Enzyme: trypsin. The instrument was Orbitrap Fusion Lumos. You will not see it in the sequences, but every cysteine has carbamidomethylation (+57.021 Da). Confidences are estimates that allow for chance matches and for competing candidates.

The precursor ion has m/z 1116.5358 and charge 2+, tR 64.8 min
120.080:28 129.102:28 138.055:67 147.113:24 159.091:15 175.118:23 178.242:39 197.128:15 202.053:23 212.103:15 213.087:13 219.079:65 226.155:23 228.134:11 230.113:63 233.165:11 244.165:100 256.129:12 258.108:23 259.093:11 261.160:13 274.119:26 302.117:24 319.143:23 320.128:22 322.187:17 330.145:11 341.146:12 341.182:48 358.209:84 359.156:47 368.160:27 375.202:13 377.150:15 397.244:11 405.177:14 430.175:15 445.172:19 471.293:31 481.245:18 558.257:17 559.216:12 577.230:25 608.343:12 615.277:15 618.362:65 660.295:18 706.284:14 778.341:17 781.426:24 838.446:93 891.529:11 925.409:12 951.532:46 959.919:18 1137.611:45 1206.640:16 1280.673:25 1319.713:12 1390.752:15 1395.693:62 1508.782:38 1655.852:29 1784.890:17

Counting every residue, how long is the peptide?
Residues: 18.

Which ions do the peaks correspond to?
147.11  y1
244.17  y2
358.21  y3
471.29  y4
618.36  y5
781.43  y6
838.45  y7
951.53  y8
1137.61  y9
1280.67  y10
1395.69  y11
1508.78  y12
1655.85  y13
1784.89  y14
219.08  b2
320.13  b3
577.23  b5
129.10  y1-H2O
226.16  y2-H2O
341.18  y3-NH3
256.13  b3-CH4SO
302.12  b3-H2O
430.18  b4-H2O
559.22  b5-H2O
660.30  b6-CH4SO
706.28  b6-H2O
212.10  int(NP)
228.13  int(IN)
230.11  int(TQ)
233.17  int(FI-CO)
258.11  int(QE)
259.09  int(DE[+14.0157])
261.16  int(FI)
330.15  int(E[+14.0157]W)
341.15  int(TQE-H2O)
359.16  int(TQE)
368.16  int(GYF)
375.20  int(FIN)
377.15  int(M[+15.9949]TQ)
405.18  int(QEF)
445.17  int(DE[+14.0157]W)
481.25  int(LGYF)
558.26  int(IDE[+14.0157]W)
120.08  Imm-F
159.09  Imm-W

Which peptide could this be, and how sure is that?
AM[+15.9949]TQEFIDE[+14.0157]WLGYFINPK
Conf.: 90%